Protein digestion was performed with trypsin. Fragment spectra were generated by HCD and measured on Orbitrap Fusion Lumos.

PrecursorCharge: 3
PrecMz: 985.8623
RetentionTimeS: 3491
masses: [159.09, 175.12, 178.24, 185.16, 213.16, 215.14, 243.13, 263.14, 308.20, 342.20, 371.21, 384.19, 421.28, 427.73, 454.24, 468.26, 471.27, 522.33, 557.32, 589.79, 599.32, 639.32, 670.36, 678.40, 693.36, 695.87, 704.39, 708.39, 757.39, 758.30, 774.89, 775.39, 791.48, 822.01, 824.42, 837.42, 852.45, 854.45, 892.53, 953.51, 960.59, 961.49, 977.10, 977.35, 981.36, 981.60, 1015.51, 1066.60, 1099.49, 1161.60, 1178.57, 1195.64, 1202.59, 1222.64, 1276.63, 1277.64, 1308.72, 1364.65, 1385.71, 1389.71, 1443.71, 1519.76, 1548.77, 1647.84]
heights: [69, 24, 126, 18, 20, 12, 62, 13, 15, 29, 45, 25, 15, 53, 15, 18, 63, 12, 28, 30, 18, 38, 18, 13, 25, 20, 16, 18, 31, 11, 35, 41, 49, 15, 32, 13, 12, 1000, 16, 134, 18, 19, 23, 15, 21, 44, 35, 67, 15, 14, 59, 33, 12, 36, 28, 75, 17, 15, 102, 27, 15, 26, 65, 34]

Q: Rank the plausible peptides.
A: LAWPPLLTADSGYYVLELVPSAQPGAAR - 0.99

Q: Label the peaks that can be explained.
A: 159.09 [imm W]; 175.12 [y1]; 185.16 [internal-VL-28]; 213.16 [internal-VL]; 215.14 [internal-LT]; 243.13 [internal-LE]; 263.14 [internal-YV]; 308.20 [internal-PPL]; 342.20 [internal-VLE]; 371.21 [b3]; 384.19 [internal-PSAQ]; 421.28 [internal-PPLL]; 427.73 [y9^2]; 454.24 [y5-17]; 468.26 [b4]; 471.27 [y5]; 522.33 [internal-PPLLT]; 599.32 [y6]; 670.36 [y7]; 678.40 [b6]; 757.39 [y8]; 791.48 [b7]; 837.42 [y9-17]; 854.45 [y9]; 892.53 [b8]; 953.51 [y10]; 1066.60 [y11]; 1195.64 [y12]; 1222.64 [b12]; 1308.72 [y13]; 1385.71 [b13]; 1548.77 [b14]; 1647.84 [b15]